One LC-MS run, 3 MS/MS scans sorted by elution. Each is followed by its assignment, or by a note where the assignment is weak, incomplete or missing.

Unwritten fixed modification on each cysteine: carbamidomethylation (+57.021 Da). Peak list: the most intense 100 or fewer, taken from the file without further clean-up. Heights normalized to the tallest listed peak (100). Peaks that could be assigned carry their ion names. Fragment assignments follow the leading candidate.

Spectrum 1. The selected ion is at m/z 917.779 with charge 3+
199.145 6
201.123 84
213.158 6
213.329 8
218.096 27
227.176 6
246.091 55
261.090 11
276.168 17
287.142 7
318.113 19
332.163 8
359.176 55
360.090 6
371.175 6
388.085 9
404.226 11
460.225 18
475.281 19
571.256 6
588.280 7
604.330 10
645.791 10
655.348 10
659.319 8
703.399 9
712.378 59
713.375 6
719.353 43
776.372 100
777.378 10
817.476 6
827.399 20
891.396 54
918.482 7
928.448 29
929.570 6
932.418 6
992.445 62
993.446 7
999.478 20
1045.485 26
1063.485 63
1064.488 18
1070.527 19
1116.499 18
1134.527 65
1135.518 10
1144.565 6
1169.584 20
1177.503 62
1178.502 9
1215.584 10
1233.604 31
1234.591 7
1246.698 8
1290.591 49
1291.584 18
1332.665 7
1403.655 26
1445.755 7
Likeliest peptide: none found

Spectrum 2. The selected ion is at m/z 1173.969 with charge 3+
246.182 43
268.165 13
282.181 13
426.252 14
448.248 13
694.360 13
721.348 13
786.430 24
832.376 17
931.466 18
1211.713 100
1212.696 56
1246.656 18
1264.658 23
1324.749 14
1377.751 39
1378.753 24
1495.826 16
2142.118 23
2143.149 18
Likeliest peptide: no peptide assigned

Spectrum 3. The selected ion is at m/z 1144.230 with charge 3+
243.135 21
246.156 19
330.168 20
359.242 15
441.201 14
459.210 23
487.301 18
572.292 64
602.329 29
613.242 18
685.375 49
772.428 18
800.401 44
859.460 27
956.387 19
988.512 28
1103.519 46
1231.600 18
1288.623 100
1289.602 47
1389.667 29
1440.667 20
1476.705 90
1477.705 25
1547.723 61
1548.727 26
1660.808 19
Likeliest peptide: unknown

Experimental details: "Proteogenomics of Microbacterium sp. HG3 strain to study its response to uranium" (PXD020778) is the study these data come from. This one is from Microbacterium sp. Proteins were separated by SDS-PAGE, gel bands were excised and digested with trypsin, and peptides were analysed by nanoLC-MS/MS with a 180-min gradient on a Q Exactive HF. Experimental condition: strain: HG3. Proteolysis: trypsin. The mass spectrometer was Q Exactive HF.